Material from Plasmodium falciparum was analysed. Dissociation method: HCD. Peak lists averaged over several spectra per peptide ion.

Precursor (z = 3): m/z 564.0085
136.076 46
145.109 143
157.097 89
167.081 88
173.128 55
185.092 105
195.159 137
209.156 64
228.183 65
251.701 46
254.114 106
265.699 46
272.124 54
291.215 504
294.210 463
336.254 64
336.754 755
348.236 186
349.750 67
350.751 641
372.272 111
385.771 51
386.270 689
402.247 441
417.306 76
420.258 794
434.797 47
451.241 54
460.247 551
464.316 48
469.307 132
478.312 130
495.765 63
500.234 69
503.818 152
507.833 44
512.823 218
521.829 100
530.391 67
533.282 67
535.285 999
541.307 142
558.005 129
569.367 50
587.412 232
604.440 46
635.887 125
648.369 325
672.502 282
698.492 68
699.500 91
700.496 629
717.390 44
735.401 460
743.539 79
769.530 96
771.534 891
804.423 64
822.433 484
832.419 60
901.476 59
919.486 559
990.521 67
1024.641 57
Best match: [iTRAQ4plex]-K[iTRAQ4plex]LGLAPSSIDEK[iTRAQ4plex] [very high, 99%]
Modified residues: an iTRAQ 4-plex tag on the N-terminus, an iTRAQ 4-plex tag on K1 and an iTRAQ 4-plex tag on K12; Monoisotopic mass: 1689.0038 Da; Bonds covered: 11 of 11; Residues whose order the peaks leave open: none
Assigned peaks:
136.076 46 <unknown>
145.109 143 <cleaved tag>
157.097 89 <PS-CO internal>
167.081 88 <PS-H2O internal>
173.128 55 <unknown>
185.092 105 <PS internal>
195.159 137 <unknown>
209.156 64 <b1^2+>
228.183 65 <unknown>
251.701 46 <unknown>
254.114 106 <PSS-H2O internal>
265.699 46 <b2^2+>
272.124 54 <PSS internal>
291.215 504 <y1>
294.210 463 <b3^2+>
336.254 64 <unknown>
336.754 755 <unknown>
348.236 186 <unknown>
349.750 67 <unknown>
350.751 641 <b4^2+>
372.272 111 <unknown>
385.771 51 <unknown>
386.270 689 <b5^2+>
402.247 441 <y2-H2O>
417.306 76 <b1>
420.258 794 <y2>
434.797 47 <b6^2+>
451.241 54 <y7-H2O^2+>
460.247 551 <y7^2+>
464.316 48 <unknown>
469.307 132 <b7-H2O^2+>
478.312 130 <b7^2+>
495.765 63 <y8^2+>
500.234 69 <PSSID internal>
503.818 152 <unknown>
507.833 44 <unknown>
512.823 218 <b8-H2O^2+>
521.829 100 <b8^2+>
530.391 67 <b2>
533.282 67 <unknown>
535.285 999 <y3>
541.307 142 <unknown>
558.005 129 <parent-H2O^3+>
569.367 50 <b9-H2O^2+>
587.412 232 <b3>
604.440 46 <unknown>
635.887 125 <b10^2+>
648.369 325 <y4>
672.502 282 <a4>
698.492 68 <unknown>
699.500 91 <unknown>
700.496 629 <b4>
717.390 44 <y5-H2O>
735.401 460 <y5>
743.539 79 <a5>
769.530 96 <unknown>
771.534 891 <b5>
804.423 64 <y6-H2O>
822.433 484 <y6>
832.419 60 <unknown>
901.476 59 <y7-H2O>
919.486 559 <y7>
990.521 67 <y8>
1024.641 57 <b8-H2O>